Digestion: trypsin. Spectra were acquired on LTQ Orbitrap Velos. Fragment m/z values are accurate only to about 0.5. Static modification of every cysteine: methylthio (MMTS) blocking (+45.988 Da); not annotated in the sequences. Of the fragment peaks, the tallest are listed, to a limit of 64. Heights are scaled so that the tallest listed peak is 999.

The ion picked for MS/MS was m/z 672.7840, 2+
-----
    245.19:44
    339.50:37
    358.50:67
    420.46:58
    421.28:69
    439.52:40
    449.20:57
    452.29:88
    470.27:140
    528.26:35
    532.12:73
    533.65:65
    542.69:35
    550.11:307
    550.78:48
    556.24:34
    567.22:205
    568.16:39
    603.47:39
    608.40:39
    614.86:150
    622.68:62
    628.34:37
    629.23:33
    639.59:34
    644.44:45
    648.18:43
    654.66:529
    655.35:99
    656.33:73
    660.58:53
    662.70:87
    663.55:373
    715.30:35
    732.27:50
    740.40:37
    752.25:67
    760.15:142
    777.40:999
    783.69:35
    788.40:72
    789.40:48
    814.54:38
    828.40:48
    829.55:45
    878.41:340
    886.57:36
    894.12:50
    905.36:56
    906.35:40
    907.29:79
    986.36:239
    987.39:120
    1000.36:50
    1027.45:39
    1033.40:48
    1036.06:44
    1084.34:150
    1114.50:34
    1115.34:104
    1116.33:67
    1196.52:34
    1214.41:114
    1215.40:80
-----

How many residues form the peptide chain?
A total of 12 residues.

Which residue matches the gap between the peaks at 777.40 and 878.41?
The match is threonine (T): gap 101.01, residue mass 101.05.

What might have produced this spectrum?
EMGCTPIFESGK
Chance of being right: 0.99

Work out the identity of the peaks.
| m/z | ion |
|---|---|
| 777.40 | y7 |
| 663.55 | p-H2O 2+ |
| 878.41 | y8 |
| 550.11 | b5-H2O |
| 567.22 | y5 |
| 1084.34 | y10 |
| 760.15 | b7-H2O |
| 907.29 | b8-H2O |
| 449.20 | b4-H2O |
| 1027.45 | y9 |
| 542.69 | y10 2+ |

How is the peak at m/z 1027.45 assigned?
The ion y9 accounts for m/z 1027.45: the last 9 residues (CTPIFESGK), charge 1+.